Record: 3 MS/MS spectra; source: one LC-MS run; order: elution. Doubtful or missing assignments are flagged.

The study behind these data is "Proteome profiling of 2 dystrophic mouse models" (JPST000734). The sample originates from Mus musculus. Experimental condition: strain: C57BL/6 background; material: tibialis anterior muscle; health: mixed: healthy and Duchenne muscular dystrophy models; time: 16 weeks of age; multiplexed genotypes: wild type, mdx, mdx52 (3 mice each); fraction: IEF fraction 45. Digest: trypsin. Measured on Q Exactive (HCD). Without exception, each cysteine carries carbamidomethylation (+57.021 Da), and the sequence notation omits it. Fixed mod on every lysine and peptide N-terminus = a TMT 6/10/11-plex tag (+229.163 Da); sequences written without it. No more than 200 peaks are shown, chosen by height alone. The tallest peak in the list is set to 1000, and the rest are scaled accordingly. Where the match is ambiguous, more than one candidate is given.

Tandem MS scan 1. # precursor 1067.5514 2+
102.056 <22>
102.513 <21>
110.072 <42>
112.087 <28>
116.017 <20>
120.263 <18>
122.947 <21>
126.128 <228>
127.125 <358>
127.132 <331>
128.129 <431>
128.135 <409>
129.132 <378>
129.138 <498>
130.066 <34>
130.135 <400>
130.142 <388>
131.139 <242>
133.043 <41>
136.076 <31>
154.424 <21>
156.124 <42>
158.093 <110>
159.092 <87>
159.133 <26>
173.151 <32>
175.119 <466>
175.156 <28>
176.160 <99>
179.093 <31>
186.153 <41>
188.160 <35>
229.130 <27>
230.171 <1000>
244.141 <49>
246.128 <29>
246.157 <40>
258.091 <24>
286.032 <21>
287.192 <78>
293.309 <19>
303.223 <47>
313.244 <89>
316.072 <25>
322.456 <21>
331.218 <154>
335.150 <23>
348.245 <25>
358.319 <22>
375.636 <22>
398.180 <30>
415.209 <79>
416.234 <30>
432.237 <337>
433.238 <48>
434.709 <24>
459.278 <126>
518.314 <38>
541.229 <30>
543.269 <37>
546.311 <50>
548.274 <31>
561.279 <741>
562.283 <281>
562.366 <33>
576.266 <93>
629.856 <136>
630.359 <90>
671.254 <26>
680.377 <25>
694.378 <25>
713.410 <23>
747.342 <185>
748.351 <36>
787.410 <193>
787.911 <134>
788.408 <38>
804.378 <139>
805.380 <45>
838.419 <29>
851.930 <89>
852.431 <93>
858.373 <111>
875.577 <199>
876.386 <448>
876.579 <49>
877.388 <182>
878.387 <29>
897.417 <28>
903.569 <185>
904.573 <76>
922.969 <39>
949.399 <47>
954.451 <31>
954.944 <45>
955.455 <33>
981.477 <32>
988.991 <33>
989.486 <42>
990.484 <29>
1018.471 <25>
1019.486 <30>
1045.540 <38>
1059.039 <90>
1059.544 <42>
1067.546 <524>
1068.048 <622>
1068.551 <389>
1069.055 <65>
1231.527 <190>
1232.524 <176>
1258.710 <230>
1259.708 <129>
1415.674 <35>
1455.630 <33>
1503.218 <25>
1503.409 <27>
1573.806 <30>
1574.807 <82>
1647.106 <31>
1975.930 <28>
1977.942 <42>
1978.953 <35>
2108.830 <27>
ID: TQSKPE(me)DEADEWAR
How sure: 0.75
Other contenders: TQSKPED(me)EADEWAR 0.15
Peak identities (best match): y1 = 175.12, y2 = 246.16, y3 = 432.24, y4 = 561.28, y6 = 747.34, y7 = 876.39, y10 = 1231.53, y12^2 = 838.42, b1 = 331.22, b2 = 459.28, b3 = 546.31, b4 = 903.57, b7 = 1258.71, b7^2 = 629.86, b8^2 = 694.38, b10 = 1573.81, b10^2 = 787.41, b11^2 = 851.93, y1-NH3 = 158.09, y2-NH3 = 229.13, y3-NH3 = 415.21, y4-H2O = 543.27, y7-H2O = 858.37, a1 = 303.22, a3 = 518.31, a4 = 875.58, precursor-NH3^2 = 1059.04, precursor^2 = 1067.55, internal PE(me)DEAD = 671.25, imm. E = 102.06, imm. R-NH3 = 112.09, imm. W = 159.09, whole tag = 230.17, reporter ion = 126.13, reporter ion = 127.13, reporter ion = 127.13, reporter ion = 128.13, reporter ion = 128.14, reporter ion = 129.13, reporter ion = 129.14, reporter ion = 130.14, reporter ion = 130.14, reporter ion = 131.14, y3 iso1 = 433.24, y4 iso1 = 562.28, b7^2 iso1 = 630.36, y6 iso1 = 748.35, b10^2 iso1 = 787.91, b10^2 iso2 = 788.41, b11^2 iso1 = 852.43, a4 iso1 = 876.58, y7 iso1 = 877.39, y7 iso2 = 878.39, b4 iso1 = 904.57, precursor-NH3^2 iso1 = 1059.54, precursor^2 iso1 = 1068.05, precursor^2 iso2 = 1068.55, precursor^2 iso3 = 1069.06, y10 iso1 = 1232.52, b7 iso1 = 1259.71

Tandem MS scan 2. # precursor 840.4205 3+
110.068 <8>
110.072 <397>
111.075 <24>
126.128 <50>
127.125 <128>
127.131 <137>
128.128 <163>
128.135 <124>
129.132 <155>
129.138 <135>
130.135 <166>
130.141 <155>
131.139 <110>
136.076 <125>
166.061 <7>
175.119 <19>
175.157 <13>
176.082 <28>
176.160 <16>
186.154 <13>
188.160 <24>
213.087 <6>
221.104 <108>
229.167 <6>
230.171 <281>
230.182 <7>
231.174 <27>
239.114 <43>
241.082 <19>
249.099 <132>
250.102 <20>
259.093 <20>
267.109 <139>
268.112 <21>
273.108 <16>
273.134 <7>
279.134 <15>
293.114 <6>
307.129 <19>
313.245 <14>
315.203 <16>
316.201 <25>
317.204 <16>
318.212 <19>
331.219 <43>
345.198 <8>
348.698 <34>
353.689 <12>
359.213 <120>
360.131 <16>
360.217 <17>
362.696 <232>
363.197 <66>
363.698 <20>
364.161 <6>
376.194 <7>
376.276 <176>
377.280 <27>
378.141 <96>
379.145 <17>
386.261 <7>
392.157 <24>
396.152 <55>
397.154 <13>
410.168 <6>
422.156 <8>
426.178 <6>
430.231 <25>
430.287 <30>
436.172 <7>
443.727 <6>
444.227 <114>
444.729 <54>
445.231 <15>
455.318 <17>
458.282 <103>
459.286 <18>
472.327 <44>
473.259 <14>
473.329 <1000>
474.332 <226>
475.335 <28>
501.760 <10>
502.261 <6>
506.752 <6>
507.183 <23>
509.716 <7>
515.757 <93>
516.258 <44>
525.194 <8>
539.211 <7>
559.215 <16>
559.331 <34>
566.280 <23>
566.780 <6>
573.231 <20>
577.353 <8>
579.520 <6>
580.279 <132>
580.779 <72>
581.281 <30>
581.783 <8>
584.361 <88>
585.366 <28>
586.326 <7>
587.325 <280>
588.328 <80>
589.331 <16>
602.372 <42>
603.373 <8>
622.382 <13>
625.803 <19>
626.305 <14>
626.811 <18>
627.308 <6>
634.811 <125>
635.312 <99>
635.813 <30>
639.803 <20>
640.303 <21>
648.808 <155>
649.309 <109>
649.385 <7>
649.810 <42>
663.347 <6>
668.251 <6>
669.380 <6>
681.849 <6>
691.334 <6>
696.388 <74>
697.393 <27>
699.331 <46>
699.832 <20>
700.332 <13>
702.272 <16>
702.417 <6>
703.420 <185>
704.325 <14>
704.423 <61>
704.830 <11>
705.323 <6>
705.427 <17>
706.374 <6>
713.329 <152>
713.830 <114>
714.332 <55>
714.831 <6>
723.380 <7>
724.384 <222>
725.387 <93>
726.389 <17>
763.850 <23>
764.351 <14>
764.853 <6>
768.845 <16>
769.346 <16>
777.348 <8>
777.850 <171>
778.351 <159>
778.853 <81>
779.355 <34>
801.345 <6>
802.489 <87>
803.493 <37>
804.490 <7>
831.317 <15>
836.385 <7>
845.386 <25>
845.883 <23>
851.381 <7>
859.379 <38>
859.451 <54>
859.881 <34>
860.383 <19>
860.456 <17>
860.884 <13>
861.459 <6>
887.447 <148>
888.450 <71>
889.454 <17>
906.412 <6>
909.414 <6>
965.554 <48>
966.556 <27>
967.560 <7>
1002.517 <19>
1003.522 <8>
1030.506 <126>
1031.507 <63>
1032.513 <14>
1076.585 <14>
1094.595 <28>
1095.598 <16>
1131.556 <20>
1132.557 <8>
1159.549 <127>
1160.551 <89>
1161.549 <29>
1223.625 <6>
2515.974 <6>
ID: EVEHYE(me)EHEEYVTEPK
How sure: 0.90
Modified residues: methylation on E6; Chemical formula: C107[13C]8H169N23[15N]2O38; Theoretical neutral mass: 2518.2269 Da; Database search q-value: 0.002
Peak identities: y1 = 376.28, y2 = 473.33, y3 = 602.37, y4 = 703.42, y5 = 802.49, y6 = 965.55, y7 = 1094.60, b1 = 359.21, b2 = 458.28, b3 = 587.33, b4 = 724.38, b4^2 = 362.70, b5 = 887.45, b5^2 = 444.23, b6 = 1030.51, b6^2 = 515.76, b7 = 1159.55, b7^2 = 580.28, b8^2 = 648.81, b9^2 = 713.33, b10^2 = 777.85, b11^2 = 859.38, y2-H2O = 455.32, y3-H2O = 584.36, y7-H2O = 1076.59, b4-H2O = 706.37, b4-H2O^2 = 353.69, b6-H2O^2 = 506.75, b8-H2O^2 = 639.80, b9-H2O^2 = 704.33, b10-H2O^2 = 768.85, a1 = 331.22, a2 = 430.29, a3 = 559.33, a4 = 696.39, a5 = 859.45, a6 = 1002.52, a7 = 1131.56, internal EH-CO = 239.11, internal EE-H2O = 241.08, internal EH-H2O = 249.10, internal EE = 259.09, internal EH = 267.11, internal E(me)E = 273.11, internal YE(me)-CO = 279.13, internal EY = 293.11, internal YE(me) = 307.13, internal EHE-H2O = 378.14, internal E(me)EH-H2O = 392.16, internal EHE = 396.15, internal E(me)EH = 410.17, internal EEY = 422.16, internal YE(me)E = 436.17, internal EHEE = 525.19, internal E(me)EHE = 539.21, internal HEEY = 559.22, internal EHYE(me) = 573.23, imm. H = 110.07, imm. Y = 136.08, whole tag = 230.17, reporter ion = 126.13, reporter ion = 127.13, reporter ion = 127.13, reporter ion = 128.13, reporter ion = 128.14, reporter ion = 129.13, reporter ion = 129.14, reporter ion = 130.14, reporter ion = 130.14, reporter ion = 131.14, imm. H iso1 = 111.08, whole tag iso1 = 231.17, internal EH-H2O iso1 = 250.10, internal EH iso1 = 268.11, b1 iso1 = 360.22, b4^2 iso1 = 363.20, b4^2 iso2 = 363.70, y1 iso1 = 377.28, internal EHE-H2O iso1 = 379.15, internal EHE iso1 = 397.15, b5^2 iso1 = 444.73, b5^2 iso2 = 445.23, b2 iso1 = 459.29, y2 iso1 = 474.33, y2 iso2 = 475.34, b6^2 iso1 = 516.26, b7^2 iso1 = 580.78, b7^2 iso2 = 581.28, b7^2 iso3 = 581.78, y3-H2O iso1 = 585.37, b3 iso1 = 588.33, b3 iso2 = 589.33, y3 iso1 = 603.37, b8-H2O^2 iso1 = 640.30, b8^2 iso1 = 649.31, b8^2 iso2 = 649.81, a4 iso1 = 697.39, y4 iso1 = 704.42, b9-H2O^2 iso1 = 704.83, y4 iso2 = 705.43, b9^2 iso1 = 713.83, b9^2 iso2 = 714.33, b9^2 iso3 = 714.83, b4 iso1 = 725.39, b4 iso2 = 726.39, b10-H2O^2 iso1 = 769.35, b10^2 iso1 = 778.35, b10^2 iso2 = 778.85, b10^2 iso3 = 779.36, y5 iso1 = 803.49, y5 iso2 = 804.49, b11^2 iso1 = 859.88, b11^2 iso2 = 860.38, a5 iso1 = 860.46, b11^2 iso3 = 860.88, a5 iso2 = 861.46, b5 iso1 = 888.45, b5 iso2 = 889.45, y6 iso1 = 966.56, y6 iso2 = 967.56, a6 iso1 = 1003.52, b6 iso1 = 1031.51, b6 iso2 = 1032.51, y7 iso1 = 1095.60, a7 iso1 = 1132.56, b7 iso1 = 1160.55, b7 iso2 = 1161.55

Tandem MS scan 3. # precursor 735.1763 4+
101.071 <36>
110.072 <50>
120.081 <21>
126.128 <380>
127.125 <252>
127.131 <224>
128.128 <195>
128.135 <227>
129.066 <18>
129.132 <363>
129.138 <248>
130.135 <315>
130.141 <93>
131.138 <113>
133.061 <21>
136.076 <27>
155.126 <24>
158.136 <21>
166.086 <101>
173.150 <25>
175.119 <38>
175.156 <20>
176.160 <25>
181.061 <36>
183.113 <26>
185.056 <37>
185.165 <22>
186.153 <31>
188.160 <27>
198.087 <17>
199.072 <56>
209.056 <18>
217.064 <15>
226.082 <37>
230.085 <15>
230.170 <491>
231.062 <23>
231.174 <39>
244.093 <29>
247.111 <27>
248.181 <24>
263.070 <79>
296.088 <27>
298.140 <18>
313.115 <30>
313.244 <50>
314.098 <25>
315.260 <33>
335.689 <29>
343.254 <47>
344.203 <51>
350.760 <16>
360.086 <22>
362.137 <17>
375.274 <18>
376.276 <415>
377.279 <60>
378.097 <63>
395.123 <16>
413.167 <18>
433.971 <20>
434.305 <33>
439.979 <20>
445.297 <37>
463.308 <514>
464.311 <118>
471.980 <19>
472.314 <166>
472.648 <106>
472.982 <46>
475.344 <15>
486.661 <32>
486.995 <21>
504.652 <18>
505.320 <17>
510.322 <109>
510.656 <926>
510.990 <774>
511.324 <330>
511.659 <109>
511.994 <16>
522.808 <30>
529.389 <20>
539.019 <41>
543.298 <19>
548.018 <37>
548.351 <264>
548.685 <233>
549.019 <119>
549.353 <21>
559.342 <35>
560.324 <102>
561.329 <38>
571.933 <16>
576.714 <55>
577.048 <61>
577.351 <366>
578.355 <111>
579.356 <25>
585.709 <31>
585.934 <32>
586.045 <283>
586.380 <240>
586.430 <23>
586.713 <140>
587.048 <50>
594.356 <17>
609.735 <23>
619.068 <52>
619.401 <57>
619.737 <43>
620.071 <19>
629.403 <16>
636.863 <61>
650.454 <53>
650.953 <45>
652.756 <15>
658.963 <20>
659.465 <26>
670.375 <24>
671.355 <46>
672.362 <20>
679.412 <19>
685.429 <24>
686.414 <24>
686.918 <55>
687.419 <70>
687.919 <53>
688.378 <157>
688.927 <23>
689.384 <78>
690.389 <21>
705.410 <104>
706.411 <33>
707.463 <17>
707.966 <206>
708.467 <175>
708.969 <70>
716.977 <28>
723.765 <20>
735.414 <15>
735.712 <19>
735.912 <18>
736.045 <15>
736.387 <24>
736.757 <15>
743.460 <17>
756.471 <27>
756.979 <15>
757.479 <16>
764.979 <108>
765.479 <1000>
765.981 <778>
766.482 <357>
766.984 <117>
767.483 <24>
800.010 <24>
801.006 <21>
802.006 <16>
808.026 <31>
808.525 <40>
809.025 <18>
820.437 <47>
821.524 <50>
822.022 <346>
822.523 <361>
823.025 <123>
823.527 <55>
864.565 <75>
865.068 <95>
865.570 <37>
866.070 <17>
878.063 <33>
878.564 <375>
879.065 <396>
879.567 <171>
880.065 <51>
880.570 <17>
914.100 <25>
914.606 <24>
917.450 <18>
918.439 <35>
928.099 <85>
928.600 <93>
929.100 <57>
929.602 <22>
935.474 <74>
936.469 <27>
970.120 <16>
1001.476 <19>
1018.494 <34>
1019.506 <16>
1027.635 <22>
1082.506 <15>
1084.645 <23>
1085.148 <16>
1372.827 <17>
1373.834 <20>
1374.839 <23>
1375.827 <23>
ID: IKKLEDDILVM(ox)DDQNSK isolated at M+1
How sure: 0.99
Modified residues: oxidation on M11; Chemical formula: C117[13C]16H226N26[15N]4O40S; Theoretical neutral mass: 2935.6711 Da; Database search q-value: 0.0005
Peak identities: y1 = 376.28, y2 = 463.31, y3 = 577.35, y4 = 705.41, y5 = 820.44, y7 = 1082.51, b1 = 343.25, b2^2 = 350.76, b3^2 = 529.39, b4^2 = 585.93, b5^2 = 650.45, b5^3 = 433.97, b6^2 = 707.97, b6^3 = 472.31, b7^2 = 765.48, b7^3 = 510.66, b8^2 = 822.02, b8^3 = 548.35, b9^2 = 878.56, b9^3 = 586.05, b10^2 = 928.10, b10^3 = 619.07, y2-H2O = 445.30, y3-H2O = 559.34, y3-NH3 = 560.32, y4-NH3 = 688.38, y4-H2O^2 = 344.20, y6-H2O = 917.45, y6-NH3 = 918.44, b7-H2O^2 = 756.47, a1 = 315.26, internal DD = 231.06, internal DQ = 244.09, internal VM(ox) = 247.11, internal M(ox)D = 263.07, internal VM(ox)D = 362.14, internal M(ox)DD = 378.10, imm. Q = 101.07, whole tag = 230.17, reporter ion = 126.13, reporter ion = 127.13, reporter ion = 127.13, reporter ion = 128.13, reporter ion = 128.14, reporter ion = 129.13, reporter ion = 129.14, reporter ion = 130.14, reporter ion = 130.14, reporter ion = 131.14, whole tag iso1 = 231.17, y1 iso1 = 377.28, b5^3 iso1 = 434.31, y2 iso1 = 464.31, b6^3 iso1 = 472.65, b6^3 iso2 = 472.98, b7^3 iso1 = 510.99, b7^3 iso2 = 511.32, b7^3 iso3 = 511.66, b8^3 iso1 = 548.69, b8^3 iso2 = 549.02, b8^3 iso3 = 549.35, y3-NH3 iso1 = 561.33, y3 iso1 = 578.36, y3 iso2 = 579.36, b9^3 iso1 = 586.38, b4^2 iso1 = 586.43, b9^3 iso2 = 586.71, b9^3 iso3 = 587.05, b10^3 iso1 = 619.40, b10^3 iso2 = 619.74, b10^3 iso3 = 620.07, b5^2 iso1 = 650.95, y4-NH3 iso1 = 689.38, y4-NH3 iso2 = 690.39, y4 iso1 = 706.41, b6^2 iso1 = 708.47, b6^2 iso2 = 708.97, b7-H2O^2 iso1 = 756.98, b7-H2O^2 iso2 = 757.48, b7^2 iso1 = 765.98, b7^2 iso2 = 766.48, b7^2 iso3 = 766.98, b8^2 iso1 = 822.52, b8^2 iso2 = 823.03, b8^2 iso3 = 823.53, b9^2 iso1 = 879.07, b9^2 iso2 = 879.57, b9^2 iso3 = 880.07, b10^2 iso1 = 928.60, b10^2 iso2 = 929.10, b10^2 iso3 = 929.60